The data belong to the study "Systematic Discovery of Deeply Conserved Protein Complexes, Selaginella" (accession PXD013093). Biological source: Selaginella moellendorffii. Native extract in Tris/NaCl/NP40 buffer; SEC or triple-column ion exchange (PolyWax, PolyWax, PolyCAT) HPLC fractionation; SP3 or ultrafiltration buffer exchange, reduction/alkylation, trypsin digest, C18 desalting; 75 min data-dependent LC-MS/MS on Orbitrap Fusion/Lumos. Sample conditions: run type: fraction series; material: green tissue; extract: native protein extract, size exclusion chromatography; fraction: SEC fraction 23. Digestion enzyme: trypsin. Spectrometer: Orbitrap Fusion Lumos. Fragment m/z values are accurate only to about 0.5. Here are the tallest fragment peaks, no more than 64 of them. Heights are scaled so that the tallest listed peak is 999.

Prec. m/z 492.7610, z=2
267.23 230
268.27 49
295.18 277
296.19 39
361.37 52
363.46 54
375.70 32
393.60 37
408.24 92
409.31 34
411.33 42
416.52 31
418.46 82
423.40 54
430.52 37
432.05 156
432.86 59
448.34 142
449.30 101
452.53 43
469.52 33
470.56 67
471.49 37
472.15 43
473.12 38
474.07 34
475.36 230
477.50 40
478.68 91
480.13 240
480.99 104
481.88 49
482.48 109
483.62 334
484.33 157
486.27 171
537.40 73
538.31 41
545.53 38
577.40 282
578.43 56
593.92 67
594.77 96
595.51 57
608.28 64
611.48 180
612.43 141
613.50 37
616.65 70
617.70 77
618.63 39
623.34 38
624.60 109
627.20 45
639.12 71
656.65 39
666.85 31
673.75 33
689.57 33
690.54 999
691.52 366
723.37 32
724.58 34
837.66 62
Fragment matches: 267.23: a2; 295.18: b2; 361.37: y3; 408.24: b3; 409.31: b3 13C; 448.34: y4; 483.62: parent-H2O++; 537.40: b4; 577.40: y5; 578.43: y5 13C; 624.60: b5; 690.54: y6; 691.52: y6 13C; 723.37: b6; 837.66: y7
Peptide: FFLESVSR (high)
Mods: none; Formula: C46H69N11O13; Calculated monoisotopic mass: 983.5076 Da; Bonds covered: 6 of 7; Neutral mass: 983.507 Da; Order not fixed by the main ion series: S7-R8